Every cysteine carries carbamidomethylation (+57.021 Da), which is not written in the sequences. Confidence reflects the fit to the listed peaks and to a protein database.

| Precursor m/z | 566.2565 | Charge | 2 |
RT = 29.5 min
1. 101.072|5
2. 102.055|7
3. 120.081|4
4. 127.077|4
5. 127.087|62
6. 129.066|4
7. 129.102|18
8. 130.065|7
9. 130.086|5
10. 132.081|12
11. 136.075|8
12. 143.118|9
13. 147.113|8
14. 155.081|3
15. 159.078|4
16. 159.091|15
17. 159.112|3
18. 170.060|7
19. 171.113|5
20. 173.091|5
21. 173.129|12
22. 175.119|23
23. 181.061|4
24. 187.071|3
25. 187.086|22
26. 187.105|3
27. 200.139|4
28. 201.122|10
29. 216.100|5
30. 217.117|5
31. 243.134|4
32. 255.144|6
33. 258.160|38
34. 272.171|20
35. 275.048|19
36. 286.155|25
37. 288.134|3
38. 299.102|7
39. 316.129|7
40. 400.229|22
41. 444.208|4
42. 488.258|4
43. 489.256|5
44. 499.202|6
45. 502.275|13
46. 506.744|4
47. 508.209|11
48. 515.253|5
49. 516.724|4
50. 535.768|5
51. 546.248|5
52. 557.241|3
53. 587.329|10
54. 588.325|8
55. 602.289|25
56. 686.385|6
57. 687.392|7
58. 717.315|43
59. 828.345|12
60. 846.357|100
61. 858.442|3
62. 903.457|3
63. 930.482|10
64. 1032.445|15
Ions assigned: y7 = 846.357; y6 = 717.315; a2 = 258.160; b2 = 286.155; y5 = 602.289; y1 = 175.119; y3 = 400.229; y2 = 272.171; y8 = 1032.445; W immonium = 159.091; y7-H2O = 828.345; y8-NH3++ = 508.209; int(WE) = 316.129; E immonium = 102.055; y2-NH3 = 255.144; Q immonium = 101.072; y4 = 515.253; y8++ = 516.724; int(WE-CO) = 288.134
Possible identities: {"VWEDSDQPR": "99%"}
Modifications: none; Monoisotopic mass: 1130.4993 Da; Error: -0.7 ppm; Share of listed intensity explained: 52%; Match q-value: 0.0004; Measured neutral mass: 1130.498 Da; Order taken from the database: none

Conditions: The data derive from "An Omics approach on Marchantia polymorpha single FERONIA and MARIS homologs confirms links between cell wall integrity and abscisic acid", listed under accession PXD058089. organism=Marchantia polymorpha. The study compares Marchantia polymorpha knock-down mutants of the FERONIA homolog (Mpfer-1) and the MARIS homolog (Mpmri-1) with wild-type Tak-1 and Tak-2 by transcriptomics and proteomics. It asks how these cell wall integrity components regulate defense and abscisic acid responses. Digestion enzyme: trypsin. Fragmentation by HCD; spectra measured on Q Exactive Plus.